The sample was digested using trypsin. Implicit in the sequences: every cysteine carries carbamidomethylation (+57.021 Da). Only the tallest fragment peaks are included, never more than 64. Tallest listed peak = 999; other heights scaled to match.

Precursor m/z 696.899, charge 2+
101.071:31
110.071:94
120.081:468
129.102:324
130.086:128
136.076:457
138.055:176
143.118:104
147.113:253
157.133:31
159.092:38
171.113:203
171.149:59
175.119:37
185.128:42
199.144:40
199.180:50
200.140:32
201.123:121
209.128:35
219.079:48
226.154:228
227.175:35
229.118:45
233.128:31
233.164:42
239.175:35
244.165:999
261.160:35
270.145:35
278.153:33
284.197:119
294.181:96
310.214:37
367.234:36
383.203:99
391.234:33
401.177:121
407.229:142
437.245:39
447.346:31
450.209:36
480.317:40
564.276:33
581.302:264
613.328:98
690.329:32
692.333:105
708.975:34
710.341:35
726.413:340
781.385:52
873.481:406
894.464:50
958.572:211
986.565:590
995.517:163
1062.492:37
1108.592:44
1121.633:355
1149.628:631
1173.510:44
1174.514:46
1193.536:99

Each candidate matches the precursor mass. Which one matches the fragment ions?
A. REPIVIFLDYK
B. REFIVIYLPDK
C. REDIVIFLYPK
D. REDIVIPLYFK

C. How many b and y ions match? 2 for A, 1 for B, 10 for C and 5 for D.

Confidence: secure, 99%
Annotation: 120.081 -> imm(F) | 129.102 -> y1-H2O | 130.086 -> y1-NH3 | 136.076 -> imm(Y) | 147.113 -> y1 | 201.123 -> internal DI-CO | 226.154 -> y2-H2O | 229.118 -> internal DI | 233.164 -> internal IF-CO | 244.165 -> y2 | 261.160 -> internal IF | 401.177 -> b3 | 407.229 -> y3 | 437.245 -> b7²⁺ | 613.328 -> b5 | 726.413 -> b6 | 873.481 -> b7 | 958.572 -> a8 | 986.565 -> b8 | 1121.633 -> a9 | 1149.628 -> b9